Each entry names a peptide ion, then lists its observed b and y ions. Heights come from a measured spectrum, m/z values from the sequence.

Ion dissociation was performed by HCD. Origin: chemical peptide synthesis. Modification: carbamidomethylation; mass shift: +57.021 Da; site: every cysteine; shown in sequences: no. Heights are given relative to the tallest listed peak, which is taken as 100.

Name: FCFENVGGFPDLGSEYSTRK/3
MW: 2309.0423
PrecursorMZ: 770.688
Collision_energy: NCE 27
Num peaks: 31
147.113 2 y1
303.214 1 y2
308.106 50 b2
435.719 1 y7++
455.175 8 b3
464.230 3 y8++
491.294 4 y4
520.772 7 y9++
584.217 6 b4
626.812 41 y11++
654.357 6 y5
698.260 4 b5
700.346 6 y12++
728.857 10 y13++
757.368 100 y14++
783.400 4 y6
797.329 10 b6
806.902 21 y15++
863.923 30 y16++
870.432 5 y7
911.372 3 b8
927.453 15 y8
928.445 35 y17++
1001.979 69 y18++
1040.537 8 y9
1058.440 3 b9
1081.994 4 y19++
1155.564 3 y10
1252.617 20 y11
1456.707 1 y13
1513.728 4 y14

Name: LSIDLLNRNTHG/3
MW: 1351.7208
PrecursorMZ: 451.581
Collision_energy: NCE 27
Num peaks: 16
201.123 20 b2
213.098 11 y2
314.146 2 y3
349.670 1 y6++
406.212 6 y7++
428.189 1 y4
429.234 3 b4
462.754 22 y8++
520.268 38 y9++
542.318 1 b5
576.810 65 y10++
620.326 100 y11++
698.333 8 y6
811.417 7 y7
924.501 3 y8
1039.528 7 y9

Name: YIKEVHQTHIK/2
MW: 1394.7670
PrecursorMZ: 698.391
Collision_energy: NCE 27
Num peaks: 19
147.113 7 y1
260.197 13 y2
277.155 16 b2
397.256 9 y3
498.303 17 y4
534.292 22 b4
560.317 100 y9++
568.796 26 b9++
616.859 13 y10++
625.338 35 b10++
626.362 22 y5
633.361 14 b5
763.421 45 y6
770.420 13 b6
862.489 35 y7
898.478 10 b7
991.532 47 y8
1119.627 31 y9
1136.585 8 b9

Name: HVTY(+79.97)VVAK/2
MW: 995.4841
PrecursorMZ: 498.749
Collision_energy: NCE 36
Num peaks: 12
147.113 84 y1
218.150 67 y2
237.135 100 b2
317.218 32 y3
338.182 16 b3
416.287 13 y4
581.212 63 b4
659.316 7 y5
680.280 96 b5
760.364 66 y6
779.349 25 b6
859.432 30 y7

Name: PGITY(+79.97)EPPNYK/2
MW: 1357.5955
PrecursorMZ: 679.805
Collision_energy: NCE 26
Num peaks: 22
147.113 10 y1
155.081 33 b2
268.166 31 b3
310.176 13 y2
369.213 9 b4
424.219 4 y3
521.272 12 y4
546.226 16 y8++
602.768 13 y9++
612.243 9 b5
618.325 100 y5
631.279 3 y10++
741.286 62 b6
747.367 13 y6
838.338 8 b7
935.391 3 b8
990.397 24 y7
1049.434 15 b9
1091.444 66 y8
1204.529 8 y9
1212.497 6 b10
1261.550 16 y10

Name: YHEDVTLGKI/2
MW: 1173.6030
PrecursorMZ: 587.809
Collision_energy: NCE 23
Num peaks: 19
132.102 4 y1
260.197 12 y2
301.130 96 b2
317.218 22 y3
430.172 18 b3
430.302 9 y4
506.277 83 y9++
522.261 26 b9++
531.350 9 y5
545.199 11 b4
630.419 11 y6
644.267 18 b5
745.315 17 b6
745.445 17 y7
858.399 41 b7
874.488 100 y8
915.421 52 b8
1011.547 2 y9
1043.516 8 b9

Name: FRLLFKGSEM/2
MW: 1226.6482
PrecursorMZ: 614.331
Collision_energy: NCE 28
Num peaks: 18
150.058 15 y1
279.101 16 y2
304.177 16 b2
366.133 5 y3
417.261 7 b3
423.154 13 y4
431.769 5 b7++
475.285 25 b8++
530.345 26 b4
539.806 100 b9++
551.249 20 y5
677.413 52 b5
698.318 14 y6
805.508 71 b6
862.530 18 b7
924.486 13 y8
949.562 17 b8
1078.604 8 b9

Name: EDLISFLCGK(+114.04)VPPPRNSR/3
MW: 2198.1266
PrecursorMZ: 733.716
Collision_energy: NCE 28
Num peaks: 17
245.077 12 b2
358.161 18 b3
363.704 1 y6++
412.230 10 y7++
461.764 2 y8++
471.245 4 b4
558.277 2 b5
582.833 2 y9++
611.344 8 y10++
691.359 24 y11++
747.902 22 y12++
821.436 26 y13++
823.453 2 y7
864.952 100 y14++
921.494 22 y15++
978.036 5 y16++
1035.549 1 y17++

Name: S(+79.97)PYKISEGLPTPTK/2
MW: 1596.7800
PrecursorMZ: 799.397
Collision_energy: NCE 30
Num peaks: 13
147.113 14 y1
248.160 10 y2
345.213 100 y3
428.122 16 b3
543.314 75 y5
585.840 61 y11++
667.372 21 y12++
713.419 30 y7
715.898 52 y13++
842.462 12 y8
929.494 95 y9
1042.578 83 y10
1170.673 86 y11

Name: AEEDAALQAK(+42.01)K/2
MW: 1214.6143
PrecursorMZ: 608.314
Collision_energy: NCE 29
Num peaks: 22
147.113 21 y1
201.087 100 b2
315.203 2 y5++
317.218 26 y2
330.130 15 b3
386.240 2 y7++
388.255 44 y3
445.157 16 b4
508.275 4 y9++
516.194 12 b5
516.314 49 y4
572.796 2 y10++
587.231 12 b6
629.398 70 y5
700.315 5 b7
700.435 75 y6
771.472 45 y7
828.373 3 b8
886.499 62 y8
899.411 2 b9
1015.542 75 y9
1144.584 2 y10